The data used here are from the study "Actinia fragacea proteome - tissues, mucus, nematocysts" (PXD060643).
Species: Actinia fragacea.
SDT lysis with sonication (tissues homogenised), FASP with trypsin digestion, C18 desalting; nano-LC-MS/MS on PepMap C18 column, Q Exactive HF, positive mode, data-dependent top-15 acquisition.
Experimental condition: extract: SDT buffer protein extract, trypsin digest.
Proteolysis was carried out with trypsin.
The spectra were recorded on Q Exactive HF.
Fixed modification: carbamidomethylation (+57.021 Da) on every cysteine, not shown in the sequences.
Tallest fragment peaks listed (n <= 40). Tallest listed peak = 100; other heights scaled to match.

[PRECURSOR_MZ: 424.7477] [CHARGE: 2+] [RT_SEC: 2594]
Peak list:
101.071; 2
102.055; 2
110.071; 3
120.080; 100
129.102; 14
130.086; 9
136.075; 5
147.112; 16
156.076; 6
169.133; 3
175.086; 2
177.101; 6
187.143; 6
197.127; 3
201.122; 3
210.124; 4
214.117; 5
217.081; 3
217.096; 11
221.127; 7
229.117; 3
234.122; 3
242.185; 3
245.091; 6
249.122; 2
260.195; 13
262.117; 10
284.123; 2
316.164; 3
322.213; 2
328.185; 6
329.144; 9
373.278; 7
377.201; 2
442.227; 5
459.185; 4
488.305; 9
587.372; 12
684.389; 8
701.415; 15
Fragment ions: 120.08 Imm-F | 147.11 y1 | 701.42 y6 | 129.10 y1-H2O | 260.20 y2 | 587.37 y5 | 262.12 b2 | 329.14 int NVD | 130.09 y1-NH3 | 488.31 y4 | 684.39 y6-NH3 | 373.28 y3 | 328.19 int VDI | 245.09 b2-NH3 | 442.23 int NVDI | 214.12 int NV | 459.19 b4-NH3 | 201.12 int DI-CO | 229.12 int DI | 242.19 y2-H2O | 234.12 a2
Top hit: FNVDIIK (prob. 99%)
Modified residues: none
Chemical formula: C40H65N9O11
Calculated mass: 847.4804 Da
Error: +0.6 ppm
Share of listed intensity explained: 78%
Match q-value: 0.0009